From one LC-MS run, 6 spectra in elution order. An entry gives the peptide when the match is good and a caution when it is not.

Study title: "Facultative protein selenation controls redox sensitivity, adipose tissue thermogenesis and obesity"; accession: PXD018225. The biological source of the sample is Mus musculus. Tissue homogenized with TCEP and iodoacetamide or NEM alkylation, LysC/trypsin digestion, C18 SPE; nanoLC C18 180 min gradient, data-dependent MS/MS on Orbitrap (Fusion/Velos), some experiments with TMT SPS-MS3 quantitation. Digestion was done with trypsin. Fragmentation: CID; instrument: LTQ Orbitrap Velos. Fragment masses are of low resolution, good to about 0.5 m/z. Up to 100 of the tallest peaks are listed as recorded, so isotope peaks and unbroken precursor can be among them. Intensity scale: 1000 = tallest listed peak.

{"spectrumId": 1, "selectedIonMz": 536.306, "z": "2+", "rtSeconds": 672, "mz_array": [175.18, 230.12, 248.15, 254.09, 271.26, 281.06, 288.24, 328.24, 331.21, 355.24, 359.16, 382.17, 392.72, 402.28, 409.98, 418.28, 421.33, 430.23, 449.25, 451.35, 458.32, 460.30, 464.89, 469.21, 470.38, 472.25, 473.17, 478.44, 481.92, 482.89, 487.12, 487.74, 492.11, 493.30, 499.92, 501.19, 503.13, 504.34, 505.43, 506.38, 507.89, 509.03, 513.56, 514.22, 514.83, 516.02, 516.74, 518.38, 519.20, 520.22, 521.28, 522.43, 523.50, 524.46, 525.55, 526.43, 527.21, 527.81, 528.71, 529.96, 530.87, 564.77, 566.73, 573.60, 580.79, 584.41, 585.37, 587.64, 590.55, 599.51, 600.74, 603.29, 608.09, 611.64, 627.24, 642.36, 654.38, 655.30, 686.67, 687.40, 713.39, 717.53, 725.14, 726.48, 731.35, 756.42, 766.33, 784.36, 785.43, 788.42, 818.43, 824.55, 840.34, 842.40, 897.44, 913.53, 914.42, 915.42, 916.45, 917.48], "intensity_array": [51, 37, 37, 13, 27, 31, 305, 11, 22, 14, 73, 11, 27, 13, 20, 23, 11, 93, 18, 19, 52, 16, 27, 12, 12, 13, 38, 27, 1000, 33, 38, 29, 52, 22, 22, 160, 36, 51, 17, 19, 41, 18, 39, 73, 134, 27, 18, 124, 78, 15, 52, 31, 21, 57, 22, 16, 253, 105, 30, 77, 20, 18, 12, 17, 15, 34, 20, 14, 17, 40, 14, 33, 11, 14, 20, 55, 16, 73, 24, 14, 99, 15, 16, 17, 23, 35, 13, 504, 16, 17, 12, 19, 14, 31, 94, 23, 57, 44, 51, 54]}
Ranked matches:
1) [+229.1629]-EAPQELR - 65%
Interpreted peaks:
175.18,y1
288.24,y2
331.21,a1
359.16,b1
430.23,b2
642.36,y5
655.30,b4
713.39,y6
756.42,a5
784.36,b5
785.43,b5 isotope
897.44,b6

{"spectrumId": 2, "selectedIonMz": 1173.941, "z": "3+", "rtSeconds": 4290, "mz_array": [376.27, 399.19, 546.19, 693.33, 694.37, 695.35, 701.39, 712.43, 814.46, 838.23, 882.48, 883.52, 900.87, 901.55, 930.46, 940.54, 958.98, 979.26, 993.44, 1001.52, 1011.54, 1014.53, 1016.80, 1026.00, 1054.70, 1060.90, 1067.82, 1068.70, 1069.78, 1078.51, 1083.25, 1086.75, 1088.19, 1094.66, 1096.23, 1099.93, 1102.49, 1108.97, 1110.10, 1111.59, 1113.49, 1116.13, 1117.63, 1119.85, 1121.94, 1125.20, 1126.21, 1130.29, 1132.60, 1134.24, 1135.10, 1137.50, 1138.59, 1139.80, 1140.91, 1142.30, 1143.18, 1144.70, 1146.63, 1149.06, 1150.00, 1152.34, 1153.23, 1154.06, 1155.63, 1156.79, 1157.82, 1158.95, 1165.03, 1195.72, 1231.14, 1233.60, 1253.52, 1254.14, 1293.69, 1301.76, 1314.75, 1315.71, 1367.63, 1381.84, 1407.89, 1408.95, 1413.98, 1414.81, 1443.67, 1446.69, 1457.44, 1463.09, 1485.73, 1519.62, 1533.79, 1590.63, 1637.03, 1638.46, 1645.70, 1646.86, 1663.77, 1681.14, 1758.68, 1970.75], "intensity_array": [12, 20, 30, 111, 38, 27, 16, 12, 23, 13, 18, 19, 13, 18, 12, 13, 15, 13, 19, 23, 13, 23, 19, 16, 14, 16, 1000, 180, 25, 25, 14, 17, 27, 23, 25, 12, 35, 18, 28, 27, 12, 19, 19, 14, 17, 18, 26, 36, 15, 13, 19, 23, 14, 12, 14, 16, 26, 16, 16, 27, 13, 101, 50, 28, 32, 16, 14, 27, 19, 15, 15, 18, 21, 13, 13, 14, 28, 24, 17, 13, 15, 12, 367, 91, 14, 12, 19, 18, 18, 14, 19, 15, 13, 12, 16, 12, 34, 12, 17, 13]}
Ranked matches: none found

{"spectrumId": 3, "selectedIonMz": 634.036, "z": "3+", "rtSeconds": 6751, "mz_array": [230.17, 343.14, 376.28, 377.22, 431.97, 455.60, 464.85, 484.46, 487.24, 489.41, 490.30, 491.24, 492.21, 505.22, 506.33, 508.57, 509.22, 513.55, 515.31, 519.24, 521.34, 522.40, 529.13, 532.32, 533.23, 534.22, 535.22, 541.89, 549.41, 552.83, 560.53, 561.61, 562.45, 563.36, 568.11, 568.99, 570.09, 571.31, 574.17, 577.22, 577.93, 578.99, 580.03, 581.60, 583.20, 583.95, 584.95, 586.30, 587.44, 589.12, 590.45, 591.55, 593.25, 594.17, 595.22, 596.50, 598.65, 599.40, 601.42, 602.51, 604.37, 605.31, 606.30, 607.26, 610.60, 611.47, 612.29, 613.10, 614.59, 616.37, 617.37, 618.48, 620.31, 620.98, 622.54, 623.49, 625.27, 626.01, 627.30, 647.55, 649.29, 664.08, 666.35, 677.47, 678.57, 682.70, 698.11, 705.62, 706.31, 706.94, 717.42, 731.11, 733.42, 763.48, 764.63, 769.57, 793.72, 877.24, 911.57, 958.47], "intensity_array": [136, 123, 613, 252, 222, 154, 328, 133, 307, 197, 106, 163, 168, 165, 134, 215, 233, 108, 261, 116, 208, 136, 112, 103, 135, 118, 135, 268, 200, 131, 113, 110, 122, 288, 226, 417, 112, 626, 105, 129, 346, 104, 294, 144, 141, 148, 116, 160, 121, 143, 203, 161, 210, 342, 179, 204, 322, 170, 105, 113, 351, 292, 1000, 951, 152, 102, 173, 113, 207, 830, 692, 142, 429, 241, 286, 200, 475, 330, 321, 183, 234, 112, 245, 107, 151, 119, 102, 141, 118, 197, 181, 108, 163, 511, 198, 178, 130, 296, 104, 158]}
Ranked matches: none found

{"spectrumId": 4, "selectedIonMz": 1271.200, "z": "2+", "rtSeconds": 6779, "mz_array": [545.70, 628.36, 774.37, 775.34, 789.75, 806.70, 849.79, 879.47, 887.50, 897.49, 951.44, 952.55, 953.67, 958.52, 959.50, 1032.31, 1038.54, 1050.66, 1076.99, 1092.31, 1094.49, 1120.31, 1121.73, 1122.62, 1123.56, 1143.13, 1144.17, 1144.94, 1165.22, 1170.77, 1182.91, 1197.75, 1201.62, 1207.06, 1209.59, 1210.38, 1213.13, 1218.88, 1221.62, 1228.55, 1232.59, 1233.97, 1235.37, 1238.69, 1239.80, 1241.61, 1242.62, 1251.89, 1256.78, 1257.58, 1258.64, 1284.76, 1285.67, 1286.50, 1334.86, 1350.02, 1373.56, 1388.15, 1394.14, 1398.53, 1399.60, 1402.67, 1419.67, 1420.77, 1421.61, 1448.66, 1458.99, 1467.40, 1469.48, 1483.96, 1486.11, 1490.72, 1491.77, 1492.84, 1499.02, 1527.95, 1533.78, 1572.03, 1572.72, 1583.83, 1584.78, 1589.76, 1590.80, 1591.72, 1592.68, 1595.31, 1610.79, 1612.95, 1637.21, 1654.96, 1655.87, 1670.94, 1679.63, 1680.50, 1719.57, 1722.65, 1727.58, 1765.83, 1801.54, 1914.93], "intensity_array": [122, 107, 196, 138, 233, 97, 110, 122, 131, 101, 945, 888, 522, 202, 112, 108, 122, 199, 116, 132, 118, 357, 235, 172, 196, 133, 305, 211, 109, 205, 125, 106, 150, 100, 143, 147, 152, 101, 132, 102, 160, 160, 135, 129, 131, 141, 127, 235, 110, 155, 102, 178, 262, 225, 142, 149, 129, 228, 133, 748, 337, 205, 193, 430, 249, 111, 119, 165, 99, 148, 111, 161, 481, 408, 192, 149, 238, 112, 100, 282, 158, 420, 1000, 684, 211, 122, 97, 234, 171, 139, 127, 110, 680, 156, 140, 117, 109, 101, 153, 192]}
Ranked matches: no reliable match

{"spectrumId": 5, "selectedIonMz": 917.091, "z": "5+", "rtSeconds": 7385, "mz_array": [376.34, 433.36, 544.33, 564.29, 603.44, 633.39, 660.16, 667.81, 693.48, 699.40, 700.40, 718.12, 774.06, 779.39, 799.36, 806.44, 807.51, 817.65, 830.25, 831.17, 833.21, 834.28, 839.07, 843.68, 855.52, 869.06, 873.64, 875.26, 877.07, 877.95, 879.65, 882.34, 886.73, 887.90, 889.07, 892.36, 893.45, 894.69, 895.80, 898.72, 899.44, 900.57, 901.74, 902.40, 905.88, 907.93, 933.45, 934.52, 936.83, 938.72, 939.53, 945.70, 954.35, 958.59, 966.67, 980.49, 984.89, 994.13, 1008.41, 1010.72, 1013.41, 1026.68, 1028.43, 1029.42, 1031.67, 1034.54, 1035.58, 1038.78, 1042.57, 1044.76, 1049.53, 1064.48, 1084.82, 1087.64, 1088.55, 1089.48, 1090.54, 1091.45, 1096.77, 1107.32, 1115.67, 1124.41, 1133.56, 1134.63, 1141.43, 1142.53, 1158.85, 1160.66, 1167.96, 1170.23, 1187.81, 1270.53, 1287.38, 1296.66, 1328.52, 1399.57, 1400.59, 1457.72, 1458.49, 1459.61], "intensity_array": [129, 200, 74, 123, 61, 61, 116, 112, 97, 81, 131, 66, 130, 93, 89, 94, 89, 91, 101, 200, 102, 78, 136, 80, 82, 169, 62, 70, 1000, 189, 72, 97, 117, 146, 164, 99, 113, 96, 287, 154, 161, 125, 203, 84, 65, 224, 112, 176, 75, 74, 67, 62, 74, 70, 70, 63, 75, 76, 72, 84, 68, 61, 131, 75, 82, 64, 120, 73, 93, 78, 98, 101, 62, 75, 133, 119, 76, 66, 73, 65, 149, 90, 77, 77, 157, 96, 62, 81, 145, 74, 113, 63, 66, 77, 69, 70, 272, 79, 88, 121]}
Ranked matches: not identified

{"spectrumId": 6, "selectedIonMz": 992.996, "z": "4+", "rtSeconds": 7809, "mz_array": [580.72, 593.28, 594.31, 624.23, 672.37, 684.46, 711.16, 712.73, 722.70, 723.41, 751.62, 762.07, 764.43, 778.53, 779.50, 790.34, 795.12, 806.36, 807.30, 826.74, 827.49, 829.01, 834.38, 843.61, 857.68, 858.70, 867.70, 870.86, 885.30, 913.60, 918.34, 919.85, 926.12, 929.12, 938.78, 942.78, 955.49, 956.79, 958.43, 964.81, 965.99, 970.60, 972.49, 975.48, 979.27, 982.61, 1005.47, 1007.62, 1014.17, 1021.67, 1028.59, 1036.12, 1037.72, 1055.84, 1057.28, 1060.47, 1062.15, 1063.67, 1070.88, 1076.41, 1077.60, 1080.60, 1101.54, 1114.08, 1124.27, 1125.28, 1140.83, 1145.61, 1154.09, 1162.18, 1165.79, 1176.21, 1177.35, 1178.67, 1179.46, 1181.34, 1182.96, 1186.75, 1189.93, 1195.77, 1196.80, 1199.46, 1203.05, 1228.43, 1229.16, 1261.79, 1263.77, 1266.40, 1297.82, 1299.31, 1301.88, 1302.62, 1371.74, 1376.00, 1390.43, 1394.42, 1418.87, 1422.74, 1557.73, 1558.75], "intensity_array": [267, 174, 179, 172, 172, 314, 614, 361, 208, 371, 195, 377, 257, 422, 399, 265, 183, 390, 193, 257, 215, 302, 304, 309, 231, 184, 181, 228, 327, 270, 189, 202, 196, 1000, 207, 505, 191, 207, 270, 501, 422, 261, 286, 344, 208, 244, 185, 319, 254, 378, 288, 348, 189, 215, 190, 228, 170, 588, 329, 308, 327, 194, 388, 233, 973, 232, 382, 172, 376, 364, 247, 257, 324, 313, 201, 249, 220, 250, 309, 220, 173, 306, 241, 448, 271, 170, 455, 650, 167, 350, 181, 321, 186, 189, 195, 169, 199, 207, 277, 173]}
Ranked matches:
1) [+229.1629]-IQDLTGLDVSTAEELQVANYGVGGQYEPHFDFAR - 65%
Interpreted peaks:
762.07,y13++
857.68,b6
929.12,y16++ or y25+++
964.81,y17++
970.60,b7
1014.17,y18++
1021.67,b17++
1057.28,b18++ or y29+++
1114.08,b19++
1181.34,y9
1195.77,b20++
1199.46,y21++
1263.77,y22++
1299.31,y23++
1302.62,b23++